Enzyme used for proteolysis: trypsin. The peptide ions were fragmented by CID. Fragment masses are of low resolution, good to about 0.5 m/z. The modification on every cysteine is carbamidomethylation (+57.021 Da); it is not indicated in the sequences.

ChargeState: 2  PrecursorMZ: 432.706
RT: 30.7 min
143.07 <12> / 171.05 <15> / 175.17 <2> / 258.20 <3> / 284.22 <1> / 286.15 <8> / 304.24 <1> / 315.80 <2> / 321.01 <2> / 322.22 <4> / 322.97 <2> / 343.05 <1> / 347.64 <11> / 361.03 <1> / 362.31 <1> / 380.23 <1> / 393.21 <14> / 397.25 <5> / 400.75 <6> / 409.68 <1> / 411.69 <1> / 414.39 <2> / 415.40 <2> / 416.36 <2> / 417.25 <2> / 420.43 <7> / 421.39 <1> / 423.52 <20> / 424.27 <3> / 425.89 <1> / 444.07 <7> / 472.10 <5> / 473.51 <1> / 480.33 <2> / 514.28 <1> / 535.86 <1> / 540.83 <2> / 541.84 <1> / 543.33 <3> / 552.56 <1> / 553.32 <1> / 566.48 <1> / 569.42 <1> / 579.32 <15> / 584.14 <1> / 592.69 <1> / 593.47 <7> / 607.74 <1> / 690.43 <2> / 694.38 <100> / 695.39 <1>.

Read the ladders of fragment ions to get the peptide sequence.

The uncharged mass of the precursor at m/z 432.706 (2+) is 863.397 Da.

y-ion ladder, read starting at the C-terminus, from H2O plus a proton (19.018):
y2 322.22: +303.20 = a mass that would fit F + R, or M(+15.99) + R
y3 393.21: +70.99 = A
y4 579.32: +186.11 = W
y5 694.38: +115.06 = D
What is left from the last y ion to MH+: 170.02 = a mass that would fit A + V, or G + L/I

We read the b series from the N-terminus, starting from a proton (1.007):
b2 171.05: +170.04 = a mass that would fit A + V, or G + L/I
b3 286.15: +115.10 = D
b5 543.33: +257.18 = a mass that would fit A + W, or C(+57.02) + P, or E + K/Q, or R + T
b6 690.43: +147.10 = possibly F, or M(+15.99)
The gap from the last b ion to the whole peptide (MH+, less water) is 155.96, which corresponds to R

Sequence with mass gaps: <170.04>DWA<147.10>R.

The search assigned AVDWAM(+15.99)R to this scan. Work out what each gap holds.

170.04 = AV (calculated 170.106)
147.10 = M(+15.99) (calculated 147.035)
The peptide's calculated mass is 863.396 Da.

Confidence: 0.99
What each peak is:
322.22 y2+ +M(+15.99)R
393.21 y3+ +A
579.32 y4+ +W
694.38 y5+ +D
347.64 y5++
397.25 y6++ +V
171.05 b2+ +AV
286.15 b3+ +D
543.33 b5+ +WA
690.43 b6+ +M(+15.99)
143.07 a2+
258.20 a3+
423.52 p-H2O++
695.39 y5+ isotope